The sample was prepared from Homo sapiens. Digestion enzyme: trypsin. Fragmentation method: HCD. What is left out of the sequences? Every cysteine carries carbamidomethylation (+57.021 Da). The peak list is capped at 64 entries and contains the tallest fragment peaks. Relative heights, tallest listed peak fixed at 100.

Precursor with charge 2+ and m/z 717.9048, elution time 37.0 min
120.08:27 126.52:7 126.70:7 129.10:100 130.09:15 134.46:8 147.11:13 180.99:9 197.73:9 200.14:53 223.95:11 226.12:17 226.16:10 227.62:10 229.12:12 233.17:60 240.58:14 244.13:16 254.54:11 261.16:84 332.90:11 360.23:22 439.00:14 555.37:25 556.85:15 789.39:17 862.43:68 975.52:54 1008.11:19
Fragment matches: y1 +K at 147.11 | y3 +VN at 360.23 | y8 at 862.43 | y9 +L at 975.52 | b2 +FL at 261.16 | y1-H2O at 129.10 | y1-NH3 at 130.09 | y2-NH3 at 244.13 | b5-H2O at 555.37 | a2 at 233.17 | int AK at 200.14 | immonium F at 120.08
Matches:
* FLAKLAQTSDVNK [0.90]
Modifications: none
Elemental formula: C64H107N17O20
Theoretical neutral mass: 1433.7878 Da
Error: +5.0 ppm
From protein: Rho GTPase-activating protein 17 (ARHGAP17, Q68EM7)
Location: 381-393
Taxon: Homo sapiens
Precursor neutral mass: 1433.795 Da